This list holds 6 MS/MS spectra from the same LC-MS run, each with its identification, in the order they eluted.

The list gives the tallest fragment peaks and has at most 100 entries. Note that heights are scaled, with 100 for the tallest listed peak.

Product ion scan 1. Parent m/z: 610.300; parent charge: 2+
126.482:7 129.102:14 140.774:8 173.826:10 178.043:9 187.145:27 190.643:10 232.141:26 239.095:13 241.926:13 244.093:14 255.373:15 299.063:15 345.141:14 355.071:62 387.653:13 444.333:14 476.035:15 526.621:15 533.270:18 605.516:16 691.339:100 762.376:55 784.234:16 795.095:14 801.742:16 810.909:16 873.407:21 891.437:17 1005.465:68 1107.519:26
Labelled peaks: 187.145 a2, 232.141 y2, 244.093 int DQ, 345.141 int TDQ, 533.270 y5, 691.339 y7, 762.376 y8, 873.407 y9-NH3, 1005.465 y10
Candidate sequences: {"ITDQAGTTAEGR": "good, 90%"}
Calculated monoisotopic mass: 1218.5840 Da | Share of listed intensity explained: 49% | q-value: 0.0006 | Taxon: Candidatus Thiodictyon | Measured neutral mass: 1218.585 Da | Order taken from the database: I1-T2, D3-Q4, G6-T7, T8-E10, G11-R12

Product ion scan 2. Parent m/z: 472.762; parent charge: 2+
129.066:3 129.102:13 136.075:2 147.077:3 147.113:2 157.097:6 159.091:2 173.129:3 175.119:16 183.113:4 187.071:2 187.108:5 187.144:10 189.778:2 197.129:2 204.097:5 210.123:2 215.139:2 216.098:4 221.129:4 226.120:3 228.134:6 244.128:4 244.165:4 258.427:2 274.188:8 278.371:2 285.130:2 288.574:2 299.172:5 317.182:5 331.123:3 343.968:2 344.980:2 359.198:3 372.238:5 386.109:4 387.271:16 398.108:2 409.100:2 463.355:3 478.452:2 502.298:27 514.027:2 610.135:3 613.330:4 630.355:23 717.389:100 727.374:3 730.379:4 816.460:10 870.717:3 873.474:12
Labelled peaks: 129.066 b2, 129.102 int GV-CO, 157.097 int GV, 175.119 y1, 187.108 int VS, 210.123 b3-H2O, 216.098 int SQ, 226.120 int GVS-H2O, 228.134 b3, 244.128 int GVS, 274.188 y2, 331.123 int SQD, 359.198 y6 2+, 387.271 y3, 502.298 y4, 613.330 y5-NH3, 630.355 y5, 717.389 y6, 816.460 y7, 873.474 y8
Candidate sequences: {"AGVSQDLVR": "firm, 99%"}
Calculated monoisotopic mass: 943.5087 Da | Share of listed intensity explained: 72% | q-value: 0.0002 | Taxon: Candidatus Thiodictyon | Measured neutral mass: 943.509 Da | Order taken from the database: none

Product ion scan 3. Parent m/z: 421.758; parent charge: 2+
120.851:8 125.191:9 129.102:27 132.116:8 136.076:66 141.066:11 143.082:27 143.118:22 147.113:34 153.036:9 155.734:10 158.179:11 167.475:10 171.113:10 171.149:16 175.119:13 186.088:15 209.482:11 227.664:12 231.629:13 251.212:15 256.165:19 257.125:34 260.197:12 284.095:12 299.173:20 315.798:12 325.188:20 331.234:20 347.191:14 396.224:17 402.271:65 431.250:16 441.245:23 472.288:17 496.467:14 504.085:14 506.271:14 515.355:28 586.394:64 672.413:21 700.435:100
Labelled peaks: 129.102 y1-H2O, 143.082 b2, 147.113 y1, 186.088 int AN, 256.165 int ALA, 257.125 b3, 260.197 y2, 299.173 int NAL, 331.234 y3, 402.271 y4, 441.245 b5, 515.355 y5, 586.394 y6, 700.435 y7
Candidate sequences: {"AANALAALK": "firm, 99%"}
Calculated monoisotopic mass: 841.5022 Da | Share of listed intensity explained: 53% | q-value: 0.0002 | Taxon: Candidatus Thiodictyon | Measured neutral mass: 841.501 Da | Order taken from the database: none

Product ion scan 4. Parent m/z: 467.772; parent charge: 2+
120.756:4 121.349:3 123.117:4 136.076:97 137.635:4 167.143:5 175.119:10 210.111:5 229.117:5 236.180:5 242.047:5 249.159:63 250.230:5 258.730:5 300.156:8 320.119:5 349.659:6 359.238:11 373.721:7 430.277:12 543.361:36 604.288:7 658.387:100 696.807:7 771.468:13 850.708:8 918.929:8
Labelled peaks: 136.076 imm Y, 175.119 y1, 229.117 int LD, 249.159 a2, 300.156 int DLA, 359.238 y3, 430.277 y4, 543.361 y5, 658.387 y6, 771.468 y7
Candidate sequences: {"YLDLALAR": "firm, 99%"}
Calculated monoisotopic mass: 933.5284 Da | Share of listed intensity explained: 79% | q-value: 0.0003 | Taxon: Candidatus Thiodictyon | Measured neutral mass: 933.529 Da | Order taken from the database: L6-A7

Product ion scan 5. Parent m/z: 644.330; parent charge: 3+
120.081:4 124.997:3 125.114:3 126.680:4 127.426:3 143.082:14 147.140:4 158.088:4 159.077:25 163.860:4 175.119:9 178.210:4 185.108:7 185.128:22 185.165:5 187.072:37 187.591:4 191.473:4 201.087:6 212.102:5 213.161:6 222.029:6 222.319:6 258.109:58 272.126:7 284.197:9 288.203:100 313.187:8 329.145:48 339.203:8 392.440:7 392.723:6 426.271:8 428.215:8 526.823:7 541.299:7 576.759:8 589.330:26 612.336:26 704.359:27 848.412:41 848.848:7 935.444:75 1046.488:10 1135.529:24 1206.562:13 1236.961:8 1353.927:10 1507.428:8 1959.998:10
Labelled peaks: 143.082 int AA, 159.077 a2, 175.119 y1, 185.128 int LA, 185.165 int VL-CO, 187.072 b2, 201.087 int AE, 213.161 int VL, 258.109 b3, 272.126 int AAE, 284.197 int AVL, 288.203 y2, 313.187 int AAAV, 329.145 b4, 428.215 b5, 541.299 b6, 589.330 y5, 612.336 b7, 704.359 y6, 848.412 y8, 935.444 y9, 1135.529 y11, 1206.562 y12
Candidate sequences: {"DAAAVLALAAESGSDSVDLR": "firm, 99%"}
Calculated monoisotopic mass: 1929.9643 Da | Share of listed intensity explained: 79% | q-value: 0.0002 | Taxon: Candidatus Thiodictyon | Measured neutral mass: 1929.968 Da | Order taken from the database: D1-A2, A10-E11, G13-S14, S16-D18

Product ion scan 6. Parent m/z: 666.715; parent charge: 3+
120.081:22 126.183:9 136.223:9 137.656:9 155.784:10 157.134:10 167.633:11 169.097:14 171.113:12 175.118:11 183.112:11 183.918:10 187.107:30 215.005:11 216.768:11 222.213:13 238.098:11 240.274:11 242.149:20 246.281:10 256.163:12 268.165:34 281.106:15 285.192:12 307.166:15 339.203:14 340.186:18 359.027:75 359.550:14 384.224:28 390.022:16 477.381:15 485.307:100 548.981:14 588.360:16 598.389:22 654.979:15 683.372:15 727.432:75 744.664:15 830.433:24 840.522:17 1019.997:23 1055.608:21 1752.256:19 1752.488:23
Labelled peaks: 120.081 imm F, 171.113 b2, 242.149 b3, 256.163 int AAL, 268.165 int PAV, 339.203 int PAVA, 340.186 int EIP, 384.224 b5, 485.307 y5, 598.389 y6, 683.372 b8, 727.432 y7, 830.433 b9, 840.522 y8, 1055.608 y10
Candidate sequences: {"IGAAALADFINTLEIPAVAK": "firm, 99%"}
Calculated monoisotopic mass: 1997.1197 Da | Share of listed intensity explained: 47% | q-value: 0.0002 | Taxon: Candidatus Thiodictyon | Measured neutral mass: 1997.123 Da | Order taken from the database: I1-G2, L6-D8, N11-T12, P16-K20

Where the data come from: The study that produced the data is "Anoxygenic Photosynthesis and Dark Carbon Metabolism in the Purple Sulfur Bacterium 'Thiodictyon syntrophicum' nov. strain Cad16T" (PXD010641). Sampled organism(s): Candidatus Thiodictyon syntrophicum str. Cad16. Purple sulfur bacterium str. Cad16T cultures were incubated in dialysis bags in the Lake Cadagno chemocline for three months. Samples were taken during day (light) and night (dark) to compare the proteome by label-free quantitative proteomics. The digest was prepared with trypsin. The peptide ions were fragmented by HCD; the mass spectrometer was Q Exactive.